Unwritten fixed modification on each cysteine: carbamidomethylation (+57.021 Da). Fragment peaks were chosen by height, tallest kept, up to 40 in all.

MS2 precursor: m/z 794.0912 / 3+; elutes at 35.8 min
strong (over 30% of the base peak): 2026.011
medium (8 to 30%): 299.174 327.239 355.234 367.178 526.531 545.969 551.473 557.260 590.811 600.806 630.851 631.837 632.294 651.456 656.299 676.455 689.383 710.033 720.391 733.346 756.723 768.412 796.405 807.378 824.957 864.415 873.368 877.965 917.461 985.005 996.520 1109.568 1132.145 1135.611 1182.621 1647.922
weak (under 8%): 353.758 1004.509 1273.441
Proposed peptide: LAAVGSEEGRPIPVSAITGEGVDR
Assignment confidence: 0.90
Calculated mass: 2379.2394 Da
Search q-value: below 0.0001
Residues whose order the peaks leave open: L1-V4, S6-I12, P13-V14, A16-I17, G19-G21, V22-R24
Labelled peaks:
- a4, 327.24
- b4, 355.23
- y7(2+), 367.18
- y5-18, 557.26
- b12(2+), 590.81
- y12(2+), 600.81
- y6, 632.29
- y7, 733.35
- y9, 917.46
- y19(2+), 985.01
- b21(2+), 996.52
- y10, 1004.51
- y12-18, 1182.62
- b17, 1647.92
- y20, 2026.01

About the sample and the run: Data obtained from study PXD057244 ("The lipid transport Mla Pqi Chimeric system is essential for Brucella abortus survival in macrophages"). Species sampled: Brucella abortus. The digestion used trypsin. MS used: timsTOF Pro.